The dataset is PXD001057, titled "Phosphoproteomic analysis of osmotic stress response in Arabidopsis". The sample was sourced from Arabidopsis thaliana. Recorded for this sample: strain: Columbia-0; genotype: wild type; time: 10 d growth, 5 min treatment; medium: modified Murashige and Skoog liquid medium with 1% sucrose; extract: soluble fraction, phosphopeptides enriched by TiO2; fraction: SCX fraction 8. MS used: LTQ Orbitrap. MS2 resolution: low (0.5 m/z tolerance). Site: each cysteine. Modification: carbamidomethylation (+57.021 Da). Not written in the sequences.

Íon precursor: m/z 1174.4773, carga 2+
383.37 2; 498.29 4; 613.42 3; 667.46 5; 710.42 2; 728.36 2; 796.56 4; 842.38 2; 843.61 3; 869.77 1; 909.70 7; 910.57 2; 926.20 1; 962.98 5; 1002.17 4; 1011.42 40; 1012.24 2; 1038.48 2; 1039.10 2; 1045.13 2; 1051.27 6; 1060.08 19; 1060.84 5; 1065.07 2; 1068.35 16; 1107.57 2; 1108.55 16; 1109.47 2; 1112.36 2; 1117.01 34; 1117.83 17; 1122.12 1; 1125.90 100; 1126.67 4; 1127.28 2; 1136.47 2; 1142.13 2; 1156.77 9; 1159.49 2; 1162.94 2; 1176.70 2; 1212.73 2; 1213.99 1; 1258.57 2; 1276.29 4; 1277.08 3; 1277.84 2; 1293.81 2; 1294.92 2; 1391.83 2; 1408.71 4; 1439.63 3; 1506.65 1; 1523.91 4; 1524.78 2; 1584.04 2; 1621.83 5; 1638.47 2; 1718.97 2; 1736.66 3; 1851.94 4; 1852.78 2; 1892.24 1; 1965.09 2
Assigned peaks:
mz,ion
667.46,y6
796.56,y7
909.70,y8
1621.83,y14
1851.94,y16
1060.08,y19²⁺
1117.01,y20²⁺
1439.63,b13
1293.81,y12-H3PO4
1408.71,y13-H3PO4
1523.91,y14-H3PO4
1051.27,y19-H2O²⁺
1068.35,y20-H3PO4²⁺
710.42,b7-NH3
1212.73,b12-H3PO4
1011.42,y18²⁺ or y19-H3PO4²⁺
1125.90,p-H3PO4²⁺
910.57,y8 13C
1852.78,y16 13C
Proposed peptides:
1) DNPGLDDDDDS(ph)AELESGTFKK, very high
Elemental formula: C93H143N24O45P | Monoisotopic mass: 2346.9377 Da | Precursor error: +1.0 ppm | Order not shown by the fragments: P3-L5, D8-E13, S16-K21